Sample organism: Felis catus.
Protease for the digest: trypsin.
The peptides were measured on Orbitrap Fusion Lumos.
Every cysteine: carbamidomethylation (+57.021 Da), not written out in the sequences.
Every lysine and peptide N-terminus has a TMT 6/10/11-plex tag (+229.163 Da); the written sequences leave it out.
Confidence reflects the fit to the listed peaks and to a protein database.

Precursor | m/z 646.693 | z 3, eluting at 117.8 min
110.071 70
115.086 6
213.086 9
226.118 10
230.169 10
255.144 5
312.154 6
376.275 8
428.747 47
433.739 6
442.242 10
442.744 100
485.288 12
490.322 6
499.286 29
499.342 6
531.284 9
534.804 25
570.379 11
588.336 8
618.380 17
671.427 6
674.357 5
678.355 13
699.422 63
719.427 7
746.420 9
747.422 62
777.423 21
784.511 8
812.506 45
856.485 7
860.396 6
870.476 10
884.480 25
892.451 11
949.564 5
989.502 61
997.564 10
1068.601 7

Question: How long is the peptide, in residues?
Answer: 16 residues.

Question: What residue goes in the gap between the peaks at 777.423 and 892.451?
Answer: Between the peaks lies a gap of 115.028, matching aspartate (D), for which the residue mass is 115.027.

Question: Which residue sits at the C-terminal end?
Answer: The residue is arginine (R).

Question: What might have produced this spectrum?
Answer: VGLAELHPDVFSTAPR (99%)

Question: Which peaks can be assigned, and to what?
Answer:
531.284 → y5
678.355 → y6
777.423 → y7
892.451 → y8
989.502 → y9
499.342 → b3
570.379 → b4
699.422 → b5
812.506 → b6
949.564 → b7
255.144 → y2-17
671.427 → a5
784.511 → a6
213.086 → int PD
312.154 → int PDV
110.071 → Imm-H
230.169 → intact tag

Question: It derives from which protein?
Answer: Large ribosomal subunit protein uL4m (MRPL4, A0ABI7Z8E4), residues 83 to 98.

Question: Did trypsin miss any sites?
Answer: There are none.

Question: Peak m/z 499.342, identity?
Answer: It is b3 at m/z 499.342: the first 3 residues (VGL), charge 1+.

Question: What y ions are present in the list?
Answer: y5, y6, y7, y8 and y9.